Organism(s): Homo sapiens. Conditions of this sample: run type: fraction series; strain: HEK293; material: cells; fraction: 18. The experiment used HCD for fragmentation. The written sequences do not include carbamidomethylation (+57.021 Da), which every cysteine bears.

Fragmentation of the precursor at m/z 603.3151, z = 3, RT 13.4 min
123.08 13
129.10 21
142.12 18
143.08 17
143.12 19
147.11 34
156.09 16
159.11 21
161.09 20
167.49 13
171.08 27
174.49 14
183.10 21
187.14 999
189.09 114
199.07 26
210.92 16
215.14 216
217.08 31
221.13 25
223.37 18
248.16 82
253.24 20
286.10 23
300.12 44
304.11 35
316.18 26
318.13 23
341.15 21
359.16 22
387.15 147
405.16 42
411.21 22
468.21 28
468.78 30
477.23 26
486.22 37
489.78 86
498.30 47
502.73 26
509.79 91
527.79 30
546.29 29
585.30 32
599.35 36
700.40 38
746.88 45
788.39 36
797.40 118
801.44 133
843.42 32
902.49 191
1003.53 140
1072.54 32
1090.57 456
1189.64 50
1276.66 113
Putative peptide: TITSESVSTTTTTHITK (very strong, 99%)
Molecular formula: C75H130N20O31; Theoretical neutral mass: 1806.9211 Da; Precursor mass error: +1.3 ppm
Peaks accounted for: y1 (147.11), y2 (248.16), y4 (498.30), y5 (599.35), y6 (700.40), y7 (801.44), y8 (902.49), y9 (1003.53), y10 (1090.57), y11 (1189.64), y12 (1276.66), y14++ (746.88), y15++ (797.40), b2 (215.14), b3 (316.18), y1-H2O (129.10), y10-H2O (1072.54), y15-H2O++ (788.39), a2 (187.14), internal TS-CO (161.09), internal TS-H2O (171.08), internal TS (189.09), internal SE-H2O (199.07), internal SE (217.08), internal SES-H2O (286.10), internal TSE-H2O (300.12), internal SES (304.11), internal TSE (318.13)